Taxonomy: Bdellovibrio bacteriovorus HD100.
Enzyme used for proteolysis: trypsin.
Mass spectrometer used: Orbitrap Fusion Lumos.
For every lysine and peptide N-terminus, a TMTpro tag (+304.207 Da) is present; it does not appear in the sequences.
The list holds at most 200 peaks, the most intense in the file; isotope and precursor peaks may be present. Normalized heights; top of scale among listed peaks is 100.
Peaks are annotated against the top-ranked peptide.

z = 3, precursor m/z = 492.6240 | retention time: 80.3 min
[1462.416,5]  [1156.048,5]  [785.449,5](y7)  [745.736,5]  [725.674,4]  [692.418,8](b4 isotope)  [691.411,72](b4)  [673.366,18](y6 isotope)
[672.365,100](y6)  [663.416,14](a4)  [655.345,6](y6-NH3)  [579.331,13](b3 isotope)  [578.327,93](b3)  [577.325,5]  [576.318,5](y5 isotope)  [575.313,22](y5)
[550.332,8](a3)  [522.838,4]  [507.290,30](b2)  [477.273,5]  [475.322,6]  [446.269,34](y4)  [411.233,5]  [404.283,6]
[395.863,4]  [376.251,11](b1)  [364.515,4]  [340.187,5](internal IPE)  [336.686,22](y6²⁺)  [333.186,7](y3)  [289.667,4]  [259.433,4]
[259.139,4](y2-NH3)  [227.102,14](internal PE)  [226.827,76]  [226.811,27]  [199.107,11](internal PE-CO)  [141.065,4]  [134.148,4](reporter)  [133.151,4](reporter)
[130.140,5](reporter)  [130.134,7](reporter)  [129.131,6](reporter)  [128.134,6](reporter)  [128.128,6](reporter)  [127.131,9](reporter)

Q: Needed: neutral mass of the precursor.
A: Take the m/z, subtract 1.00728, multiply what remains by 3, and you get 1474.850 Da.

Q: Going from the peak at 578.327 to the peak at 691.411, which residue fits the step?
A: A difference of 113.084 is observed; it matches leucine or isoleucine (L/I), residue mass 113.084.

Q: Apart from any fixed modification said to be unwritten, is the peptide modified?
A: No, there is none to report.

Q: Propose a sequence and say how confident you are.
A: AMALIPEIGTR (near certain, 99%)